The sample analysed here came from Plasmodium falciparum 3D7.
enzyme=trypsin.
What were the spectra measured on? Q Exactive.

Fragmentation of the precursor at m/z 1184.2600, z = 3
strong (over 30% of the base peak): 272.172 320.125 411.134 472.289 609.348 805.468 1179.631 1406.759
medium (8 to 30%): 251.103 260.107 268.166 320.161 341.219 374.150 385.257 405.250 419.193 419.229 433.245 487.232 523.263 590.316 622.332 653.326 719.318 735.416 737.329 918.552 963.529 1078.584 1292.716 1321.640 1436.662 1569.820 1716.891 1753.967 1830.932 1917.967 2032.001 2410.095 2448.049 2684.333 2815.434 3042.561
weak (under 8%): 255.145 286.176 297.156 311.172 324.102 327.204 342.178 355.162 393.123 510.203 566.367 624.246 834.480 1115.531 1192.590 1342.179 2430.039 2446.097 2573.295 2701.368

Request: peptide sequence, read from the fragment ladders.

The precursor's neutral mass is 3549.758 Da, given m/z 1184.2600 and charge 3+.

The y series is read from the C-terminus and starts from water plus a proton (19.018):
y2 272.172: +253.154 = a gap (could be P + R, in either order)
y3 385.257: +113.085 = L/I
y4 472.289: +87.032 = S
y5 609.348: +137.059 = H
y7 805.468: +196.120 = a gap (could be P + V, in either order)
y8 918.552: +113.084 = L/I
y9 1078.584: +160.032 = C(+57.02)
y10 1179.631: +101.047 = T
y11 1292.716: +113.085 = L/I
y12 1406.759: +114.043 = N
y13 1569.820: +163.061 = Y
y14 1716.891: +147.071 = F
y15 1830.932: +114.041 = N
y16 1917.967: +87.035 = S
y17 2032.001: +114.034 = N
y? 2573.295: +541.294 = an open gap
y? 2701.368: +128.073 = Q
How far from the last y ion to MH+? 849.40 = an open gap

b series, N-terminal residue first, counted from a proton (1.007):
b2 251.103: +250.096 = a gap (could be S + Y, in either order)
b3 411.134: +160.031 = C(+57.02)
b4 510.203: +99.069 = V
b5 624.246: +114.043 = N
b6 737.329: +113.083 = L/I

b 737.329 plus y 2701.368 differs from the neutral mass plus two protons by 113.08 = L/I

Combined: <gap 250.096>C[+57.0215]VNLLQ<gap 541.294>NSNFYNLTC[+57.0215]L<gap 196.120>HSL<gap 253.154>. These steps give only the mass of each gap. Read L as L or I.

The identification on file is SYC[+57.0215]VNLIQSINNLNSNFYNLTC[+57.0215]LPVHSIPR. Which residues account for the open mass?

SY accounts for the 250.096 gap (calc. 250.095).
SINNL accounts for the 541.294 gap (calc. 541.286).
PV accounts for the 196.120 gap (calc. 196.121).
PR accounts for the 253.154 gap (calc. 253.154).
The peptide's calculated mass is 3549.750 Da.

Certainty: 99%
Matched peaks: 805.468 [y7] | 272.172 [y2] | 1179.631 [y10] | 411.134 [b3] | 472.289 [y4] | 1406.759 [y12] | 609.348 [y5] | 1078.584 [y9] | 374.150 [internal-C[+57.0215]VN] | 1569.820 [y13] | 737.329 [b6] | 1292.716 [y11] | 2032.001 [y17] | 2684.333 [y23-17] | 918.552 [y8] | 487.232 [internal-C[+57.0215]VNL] | 1716.891 [y14] | 719.318 [b6-18] | 1917.967 [y16] | 251.103 [b2] | 590.316 [y10^2] | 260.107 [internal-C[+57.0215]V] | 385.257 [y3] | 1830.932 [y15] | 341.219 [internal-NLI] | 2573.295 [y22] | 510.203 [b4] | 2701.368 [y23] | 327.204 [internal-VNL] | 624.246 [b5] | 342.178 [internal-INN] | 324.102 [internal-YC[+57.0215]] | 1342.179 [y23-18^2] | 393.123 [b3-18] | 255.145 [y2-17]